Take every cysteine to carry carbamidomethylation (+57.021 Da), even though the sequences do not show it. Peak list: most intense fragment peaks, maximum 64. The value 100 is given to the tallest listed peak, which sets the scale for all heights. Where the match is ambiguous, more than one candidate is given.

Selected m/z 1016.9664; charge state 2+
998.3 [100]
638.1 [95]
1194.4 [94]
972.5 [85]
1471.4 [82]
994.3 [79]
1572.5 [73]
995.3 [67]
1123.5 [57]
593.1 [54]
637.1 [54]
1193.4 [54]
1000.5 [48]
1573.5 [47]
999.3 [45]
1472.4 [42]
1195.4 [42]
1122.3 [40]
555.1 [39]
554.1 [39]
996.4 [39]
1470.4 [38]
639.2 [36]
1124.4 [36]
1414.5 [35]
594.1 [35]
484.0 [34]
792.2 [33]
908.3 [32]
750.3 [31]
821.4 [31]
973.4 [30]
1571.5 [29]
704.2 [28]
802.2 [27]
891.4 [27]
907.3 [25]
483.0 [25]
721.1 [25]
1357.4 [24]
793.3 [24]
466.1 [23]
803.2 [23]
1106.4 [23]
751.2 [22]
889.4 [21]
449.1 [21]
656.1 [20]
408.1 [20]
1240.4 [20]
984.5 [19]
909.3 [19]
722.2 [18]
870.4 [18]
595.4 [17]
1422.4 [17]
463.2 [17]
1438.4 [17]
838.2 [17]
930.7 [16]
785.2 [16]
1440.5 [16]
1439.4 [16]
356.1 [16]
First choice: FATEGMM(ox)QVLADEYQQR (prob. 0.65) or FATEGM(ox)MQVLADEYQQR (prob. 0.25)
Protein: Uncharacterized oxidoreductase YciK (yciK, P31808); Protein positions: 170-186; Neutral mass: 2031.918 Da
Assignments for the leading candidate: y6 at 838.2; b4 at 449.1; b6 at 637.1; y7-H2O at 891.4; b10-H2O at 1106.4; b13-NH3 at 1422.4

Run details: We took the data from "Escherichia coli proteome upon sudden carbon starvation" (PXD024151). The sample analysed here came from Escherichia coli. Sample conditions: material: cells. Proteolytic enzyme: trypsin. For these measurements the instrument was LTQ Orbitrap Elite and fragmentation was done by CID. The fragment scans are low resolution (about ±0.5 m/z).